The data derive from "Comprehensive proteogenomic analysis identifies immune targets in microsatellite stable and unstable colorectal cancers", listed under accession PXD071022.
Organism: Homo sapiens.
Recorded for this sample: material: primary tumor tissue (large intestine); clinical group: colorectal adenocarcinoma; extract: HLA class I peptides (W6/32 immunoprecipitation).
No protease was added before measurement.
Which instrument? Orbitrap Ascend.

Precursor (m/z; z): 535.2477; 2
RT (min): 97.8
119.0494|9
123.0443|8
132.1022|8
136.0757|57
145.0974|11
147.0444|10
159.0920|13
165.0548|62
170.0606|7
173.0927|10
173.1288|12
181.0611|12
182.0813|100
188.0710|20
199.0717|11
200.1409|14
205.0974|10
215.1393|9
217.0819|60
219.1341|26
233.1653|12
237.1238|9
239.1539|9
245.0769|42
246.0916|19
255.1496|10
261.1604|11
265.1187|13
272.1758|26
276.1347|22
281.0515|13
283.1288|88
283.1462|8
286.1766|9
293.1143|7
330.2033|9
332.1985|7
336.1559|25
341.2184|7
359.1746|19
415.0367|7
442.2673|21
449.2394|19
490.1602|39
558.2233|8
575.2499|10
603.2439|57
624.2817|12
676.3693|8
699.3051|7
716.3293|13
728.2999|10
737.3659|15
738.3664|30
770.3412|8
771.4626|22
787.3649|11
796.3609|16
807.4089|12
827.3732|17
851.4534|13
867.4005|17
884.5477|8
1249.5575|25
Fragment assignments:
182.0813: y_1+ +Y
283.1288: y_2+ +T
245.0769: b_2+ +DE
490.1602: b_4+ +MN
603.2439: b_5+ +I
716.3293: b_6+ +L
787.3649: b_7+ +A
265.1187: y_2-H2O+
336.1559: y_3-H2O+
449.2394: y_4-H2O+
676.3693: y_6-H2O+
807.4089: y_7-H2O+
699.3051: b_6-NH3+
770.3412: b_7-NH3+
217.0819: a_2+
575.2499: a_5+
145.0974: int AT-CO
173.0927: int AT
246.0916: int MN
286.1766: int LAT
341.2184: int NIL
359.1746: int MNI
136.0757: imm(Y)
Leading candidate: DEMNILATY [near certain]
PTMs: none; Formula: C46H72N10O17S; Calculated mass: 1068.4798 Da; Precursor error: +1.0 ppm; Bonds covered: 6 of 8; Precursor neutral mass: 1068.481 Da